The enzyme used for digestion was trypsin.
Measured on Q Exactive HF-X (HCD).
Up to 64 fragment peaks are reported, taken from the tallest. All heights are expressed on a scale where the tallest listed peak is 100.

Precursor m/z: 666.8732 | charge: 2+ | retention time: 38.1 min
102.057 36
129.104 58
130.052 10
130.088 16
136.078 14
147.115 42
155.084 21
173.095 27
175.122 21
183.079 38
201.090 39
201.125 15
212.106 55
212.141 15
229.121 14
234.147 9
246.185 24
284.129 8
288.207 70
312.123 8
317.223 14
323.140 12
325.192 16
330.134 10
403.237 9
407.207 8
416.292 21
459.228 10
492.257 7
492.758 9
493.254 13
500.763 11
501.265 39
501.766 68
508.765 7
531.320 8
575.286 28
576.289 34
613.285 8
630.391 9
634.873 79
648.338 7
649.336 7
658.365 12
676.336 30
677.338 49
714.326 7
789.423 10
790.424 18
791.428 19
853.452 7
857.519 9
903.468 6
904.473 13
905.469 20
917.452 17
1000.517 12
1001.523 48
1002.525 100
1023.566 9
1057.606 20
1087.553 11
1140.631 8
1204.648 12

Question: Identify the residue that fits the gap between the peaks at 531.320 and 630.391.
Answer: They sit 99.071 apart, and that matches valine (V) (residue mass 99.068).

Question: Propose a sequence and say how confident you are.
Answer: KM(ox)AENIVDVAVK - near certain

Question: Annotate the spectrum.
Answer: 147.115 y1, 246.185 y2, 317.223 y3, 416.292 y4, 531.320 y5, 630.391 y6, 857.519 y8, 1057.606 y10, 1204.648 y11, 917.452 b8, 459.228 b8^2, 508.765 b9^2, 1087.553 b10, 129.104 y1-H2O, 130.088 y1-NH3, 212.141 b2-CH4SO, 853.452 b8-CH4SO, 1023.566 b10-CH4SO, 634.873 precursor-CH4SO^2, 658.365 precursor-NH3^2, 102.057 immonium E
Another precursor seems to contribute: EAEPNLTGDDIR, 2+, precursor 665.33. Ions: 175.122 y1, 201.090 b2, 288.207 y2, 330.134 b3, 403.237 y3, 575.286 y5, 676.336 y6, 789.423 y7, 903.468 y8, 1000.517 y9